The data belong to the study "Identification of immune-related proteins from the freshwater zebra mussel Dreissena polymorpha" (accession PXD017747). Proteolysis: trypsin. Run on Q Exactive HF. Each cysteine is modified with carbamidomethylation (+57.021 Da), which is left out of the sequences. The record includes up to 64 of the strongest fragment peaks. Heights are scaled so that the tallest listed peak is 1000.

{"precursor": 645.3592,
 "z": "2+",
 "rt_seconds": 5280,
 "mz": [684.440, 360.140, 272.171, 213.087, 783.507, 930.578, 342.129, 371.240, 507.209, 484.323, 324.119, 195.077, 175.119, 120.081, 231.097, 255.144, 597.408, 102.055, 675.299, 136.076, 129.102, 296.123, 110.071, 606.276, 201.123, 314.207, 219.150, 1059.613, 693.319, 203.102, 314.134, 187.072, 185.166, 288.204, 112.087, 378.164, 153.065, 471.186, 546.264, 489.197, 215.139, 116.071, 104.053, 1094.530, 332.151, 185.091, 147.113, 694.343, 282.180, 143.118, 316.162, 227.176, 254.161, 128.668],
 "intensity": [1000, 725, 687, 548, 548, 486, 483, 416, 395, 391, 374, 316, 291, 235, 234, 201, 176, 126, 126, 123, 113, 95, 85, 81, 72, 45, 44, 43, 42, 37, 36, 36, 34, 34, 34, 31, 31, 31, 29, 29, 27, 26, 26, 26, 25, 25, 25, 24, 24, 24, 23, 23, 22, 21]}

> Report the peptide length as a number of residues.
Residues: 11.

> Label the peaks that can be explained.
175.119 -> y1 +R | 272.171 -> y2 +P | 371.240 -> y3 +V | 484.323 -> y4 +L | 597.408 -> y5 +I | 684.440 -> y6 +S | 783.507 -> y7 +V | 930.578 -> y8 +F | 1059.613 -> y9 +E | 231.097 -> b2 +(ac)-ST | 360.140 -> b3 +E | 507.209 -> b4 +F | 606.276 -> b5 +V | 254.161 -> y2-H2O | 255.144 -> y2-NH3 | 213.087 -> b2-H2O | 342.129 -> b3-H2O | 489.197 -> b4-H2O | 675.299 -> b6-H2O | 102.055 -> a1 | 203.102 -> a2 | 201.123 -> internal-SI | 227.176 -> internal-IL | 314.207 -> internal-SIL | 378.164 -> internal-TEF | 112.087 -> Imm-R-NH3 | 120.081 -> Imm-F

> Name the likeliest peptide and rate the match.
  (ac)-STEFVSILVPR 0.99

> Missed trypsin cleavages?
None.

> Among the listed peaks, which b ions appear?
b2, b3, b4 and b5.

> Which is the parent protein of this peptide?
Serine/threonine-protein phosphatase (DPMN_012559, A0A9D4S2X8), residues 2 to 12.

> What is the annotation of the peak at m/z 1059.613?
The ion y9 gives the peak at m/z 1059.613; it corresponds to the last 9 residues (EFVSILVPR), charge 1+.